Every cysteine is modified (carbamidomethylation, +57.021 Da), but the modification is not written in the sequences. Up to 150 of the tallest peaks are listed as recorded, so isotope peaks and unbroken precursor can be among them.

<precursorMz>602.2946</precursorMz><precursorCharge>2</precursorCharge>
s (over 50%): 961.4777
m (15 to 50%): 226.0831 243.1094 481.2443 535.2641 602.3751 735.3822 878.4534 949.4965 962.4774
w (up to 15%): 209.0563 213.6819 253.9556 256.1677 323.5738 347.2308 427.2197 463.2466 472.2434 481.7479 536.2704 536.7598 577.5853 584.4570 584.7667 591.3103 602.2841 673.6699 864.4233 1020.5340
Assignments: y(7) at 961.4777, y(7) isotope at 962.4774, y(7) 2+ at 481.2443, b(2)-NH3 at 226.0831, y(5) at 735.3822, b(2) at 243.1094, y(4) at 535.2641, y(7) 2+ isotope at 481.7479, y(6) at 864.4233, internal-PEK[Lactyl] at 427.2197, y(4) isotope at 536.2704, y(8)-NH3 2+ at 536.7598, y(7)-H2O 2+ at 472.2434
Peptide candidates:
- NQPEK[Lactyl]TCVR [fair]
Observed mass: 1202.575 Da

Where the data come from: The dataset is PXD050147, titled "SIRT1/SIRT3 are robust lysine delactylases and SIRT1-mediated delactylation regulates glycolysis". Species sampled: Homo sapiens. The sample: strain: HepG2; material: cells; health: hepatoblastoma; genotype: wild type; extract: lysine lactylation peptide enrichment (pan anti-Kla). Digestion protease: trypsin. Tandem mass spectra were obtained on Q Exactive HF by means of HCD fragmentation.